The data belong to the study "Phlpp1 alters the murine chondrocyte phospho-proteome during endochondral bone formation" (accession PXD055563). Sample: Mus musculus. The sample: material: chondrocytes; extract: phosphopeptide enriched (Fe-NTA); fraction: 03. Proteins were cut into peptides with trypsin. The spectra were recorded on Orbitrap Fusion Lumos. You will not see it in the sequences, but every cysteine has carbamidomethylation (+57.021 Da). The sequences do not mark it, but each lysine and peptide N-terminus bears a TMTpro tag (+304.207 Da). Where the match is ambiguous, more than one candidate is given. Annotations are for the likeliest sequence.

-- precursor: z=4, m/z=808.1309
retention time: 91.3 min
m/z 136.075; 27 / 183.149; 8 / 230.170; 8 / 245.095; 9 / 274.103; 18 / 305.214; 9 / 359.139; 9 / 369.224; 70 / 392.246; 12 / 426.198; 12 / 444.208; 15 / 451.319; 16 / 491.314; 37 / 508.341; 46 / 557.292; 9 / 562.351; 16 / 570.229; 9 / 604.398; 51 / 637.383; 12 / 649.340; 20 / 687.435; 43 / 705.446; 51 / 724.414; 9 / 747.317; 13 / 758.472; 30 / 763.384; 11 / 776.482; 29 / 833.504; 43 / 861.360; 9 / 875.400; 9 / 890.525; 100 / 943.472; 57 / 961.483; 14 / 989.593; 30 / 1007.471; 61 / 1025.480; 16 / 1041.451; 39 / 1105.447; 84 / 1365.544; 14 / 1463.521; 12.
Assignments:
369.224 → y3 +PPR
747.317 → y6 +PNS(ph)
861.360 → y7 +N
1105.447 → y9 +PM(ox)
392.246 → b1 +S
491.314 → b2 +V
604.398 → b3 +L
705.446 → b4 +T
776.482 → b5 +A
833.504 → b6 +G
890.525 → b7 +G
989.593 → b8 +V
649.340 → y6-H3PO4
763.384 → y7-H3PO4
1007.471 → y9-H3PO4
1041.451 → y9-CH4SO
687.435 → b4-H2O
758.472 → b5-H2O
245.095 → internal PM(ox)
274.103 → internal SGE
359.139 → internal PM(ox)N
570.229 → internal PM(ox)NPN
136.075 → imm(Y)
305.214 → whole tag
Putative IDs:
  SVLTAGGVSGEELDENYVPM(ox)NPNS(ph)PPR	0.90
PTMs: oxidation on M20 and phosphorylation on S24
Theoretical neutral mass: 3228.4971 Da
Error: -0.8 ppm
Backbone bonds with an ion: 12 of 26
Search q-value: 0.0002
Protein match: GRB2-associated-binding protein 1 (Gab1, Q9QYY0)
Residues: 432-458
Protein's organism: Mus musculus
Observed mass: 3228.494 Da